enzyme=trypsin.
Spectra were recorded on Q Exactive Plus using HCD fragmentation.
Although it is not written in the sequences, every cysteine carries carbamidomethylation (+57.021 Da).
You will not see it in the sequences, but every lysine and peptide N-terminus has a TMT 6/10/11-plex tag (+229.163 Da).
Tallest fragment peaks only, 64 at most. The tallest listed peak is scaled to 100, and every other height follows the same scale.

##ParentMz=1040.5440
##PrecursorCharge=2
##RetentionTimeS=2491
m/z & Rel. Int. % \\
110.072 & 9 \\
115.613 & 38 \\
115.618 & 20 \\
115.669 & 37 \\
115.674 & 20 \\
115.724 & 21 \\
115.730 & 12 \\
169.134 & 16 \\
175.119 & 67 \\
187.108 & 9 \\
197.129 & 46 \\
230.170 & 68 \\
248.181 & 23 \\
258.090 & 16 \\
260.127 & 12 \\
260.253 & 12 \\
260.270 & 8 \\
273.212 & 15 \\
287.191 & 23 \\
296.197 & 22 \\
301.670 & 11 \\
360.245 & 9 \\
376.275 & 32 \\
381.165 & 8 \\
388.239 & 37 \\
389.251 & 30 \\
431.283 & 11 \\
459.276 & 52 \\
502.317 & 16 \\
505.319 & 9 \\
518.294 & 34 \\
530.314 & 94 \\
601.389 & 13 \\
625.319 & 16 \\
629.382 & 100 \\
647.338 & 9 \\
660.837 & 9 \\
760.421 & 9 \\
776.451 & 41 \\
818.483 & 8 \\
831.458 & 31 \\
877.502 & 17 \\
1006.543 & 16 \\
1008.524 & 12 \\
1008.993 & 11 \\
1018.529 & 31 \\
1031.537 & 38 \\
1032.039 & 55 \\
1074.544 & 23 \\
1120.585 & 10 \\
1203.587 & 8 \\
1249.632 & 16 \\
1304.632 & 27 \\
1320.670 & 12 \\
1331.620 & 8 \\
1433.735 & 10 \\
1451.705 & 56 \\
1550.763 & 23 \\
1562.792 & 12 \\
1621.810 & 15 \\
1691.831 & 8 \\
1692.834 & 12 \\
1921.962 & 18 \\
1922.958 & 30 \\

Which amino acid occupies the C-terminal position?
Arginine, symbol R.

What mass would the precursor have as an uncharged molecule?
Computed: 2079.073 Da. Method: (m/z − 1.00728) × 2.

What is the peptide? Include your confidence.
  GTAAVFTENEALEETIR: almost certain, 99%

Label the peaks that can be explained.
ion	m/z
y1	175.119
cleaved tag	230.170
b1	287.191
a2	360.245
b2	388.239
y3	389.251
a3	431.283
b3	459.276
a4	502.317
y4	518.294
b4	530.314
a5	601.389
b5	629.382
y5	647.338
y6	760.421
b6	776.451
y7	831.458
b7	877.502
b8	1006.543
precursor-18^2	1031.537
precursor-18^2 M+1	1032.039
y9	1074.544
b9	1120.585
y10	1203.587
b10	1249.632
y11	1304.632
b11	1320.670
y12	1451.705
y13	1550.763
b13	1562.792
y14	1621.810
b14	1691.831
y15	1692.834

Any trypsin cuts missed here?
None present.

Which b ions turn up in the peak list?
b1, b2, b3, b4, b5, b6, b7, b8, b9, b10, b11, b13 and b14.

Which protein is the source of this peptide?
Probable cytosol aminopeptidase (pepA, A0ABX6NJZ2), residues 418 to 434.

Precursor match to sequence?
Calculated m/z 1040.5416 implies an error of +2.3 ppm.